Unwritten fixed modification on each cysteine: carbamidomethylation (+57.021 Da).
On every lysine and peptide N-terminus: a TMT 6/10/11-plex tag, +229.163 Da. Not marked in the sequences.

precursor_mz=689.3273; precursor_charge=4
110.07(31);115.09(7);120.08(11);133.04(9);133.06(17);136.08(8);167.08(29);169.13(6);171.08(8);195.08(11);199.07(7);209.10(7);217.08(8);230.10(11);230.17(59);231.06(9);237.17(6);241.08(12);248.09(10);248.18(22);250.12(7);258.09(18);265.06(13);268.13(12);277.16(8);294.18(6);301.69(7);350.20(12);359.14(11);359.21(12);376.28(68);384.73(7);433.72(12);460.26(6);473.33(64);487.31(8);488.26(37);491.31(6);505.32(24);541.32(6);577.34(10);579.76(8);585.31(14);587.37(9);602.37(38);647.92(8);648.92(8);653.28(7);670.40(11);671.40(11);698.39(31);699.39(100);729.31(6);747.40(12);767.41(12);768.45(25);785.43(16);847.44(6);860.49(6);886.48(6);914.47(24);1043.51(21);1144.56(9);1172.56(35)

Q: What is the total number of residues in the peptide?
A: Length: 20 residues.

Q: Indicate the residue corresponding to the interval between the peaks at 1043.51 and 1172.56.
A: The difference is 129.05, which corresponds to glutamate (E), residue mass 129.04.

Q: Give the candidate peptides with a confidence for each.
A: EEPLSEEEPCTSTAVPS(ph)PEK (99%)

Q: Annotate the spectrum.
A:
imm(C(cam))	133.04
tag ion	230.17
y3(2+)	301.69
internal PCT	359.14
b1	359.21
y1	376.28
y5-H3PO4(2+)	384.73
y5(2+)	433.72
a2	460.26
y2-H2O	487.31
b2	488.26
y2	505.32
b3	585.31
y3	602.37
a4	670.40
y4-H3PO4	671.40
b4	698.39
b5-H2O	767.41
y5-H3PO4	768.45
b5	785.43
a6	886.48
b6	914.47
b7	1043.51
a8	1144.56
b8	1172.56

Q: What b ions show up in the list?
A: b1, b2, b3, b4, b5, b6, b7 and b8.

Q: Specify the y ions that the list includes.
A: y1, y2, y3 and y5.